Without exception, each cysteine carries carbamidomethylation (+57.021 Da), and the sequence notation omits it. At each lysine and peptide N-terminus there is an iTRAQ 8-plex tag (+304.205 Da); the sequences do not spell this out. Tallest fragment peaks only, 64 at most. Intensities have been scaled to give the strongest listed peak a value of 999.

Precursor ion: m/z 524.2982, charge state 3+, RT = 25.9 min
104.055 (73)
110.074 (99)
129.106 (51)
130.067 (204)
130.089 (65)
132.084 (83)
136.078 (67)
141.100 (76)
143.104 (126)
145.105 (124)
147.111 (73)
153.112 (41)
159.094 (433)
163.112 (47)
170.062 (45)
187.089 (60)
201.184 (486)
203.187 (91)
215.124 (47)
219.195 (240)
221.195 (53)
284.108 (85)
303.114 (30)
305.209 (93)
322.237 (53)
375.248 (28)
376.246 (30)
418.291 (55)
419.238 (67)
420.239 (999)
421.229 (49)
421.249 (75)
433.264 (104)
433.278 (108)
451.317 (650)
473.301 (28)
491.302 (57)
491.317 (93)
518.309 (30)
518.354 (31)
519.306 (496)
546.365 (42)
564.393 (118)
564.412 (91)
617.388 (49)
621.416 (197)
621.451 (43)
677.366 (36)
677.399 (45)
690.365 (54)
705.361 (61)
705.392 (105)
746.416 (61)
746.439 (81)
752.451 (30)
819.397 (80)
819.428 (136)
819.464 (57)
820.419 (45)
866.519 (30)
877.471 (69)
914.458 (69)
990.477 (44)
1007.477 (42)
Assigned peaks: 451.317 [y1] | 564.393 [y2] | 621.416 [y3] | 752.451 [y4] | 866.519 [y5] | 420.239 [b1] | 519.306 [b2] | 705.392 [b3] | 819.428 [b4] | 1007.477 [b6] | 990.477 [b6-NH3] | 491.317 [a2] | 677.399 [a3] | 303.114 [int NMG] | 104.055 [Imm-M] | 159.094 [Imm-W] | 305.209 [cleaved tag]
Top hit: DVWNMGLK
Reliability: secure
Could also be: none close
Calculated mass: 1569.8799 Da | Precursor error: -4.5 ppm | Intensity explained: 49% | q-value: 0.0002 | Precursor neutral mass: 1569.873 Da | Residues the ladder does not order: none

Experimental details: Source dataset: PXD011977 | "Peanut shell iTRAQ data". The analysed material came from Arachis hypogaea. Conditions of this sample: run type: fraction series; material: shell; extract: high-pH reversed-phase peptide fraction; itraq channels: mixed treatment conditions. Enzyme used for proteolysis: trypsin. Spectrometer: TripleTOF 5600.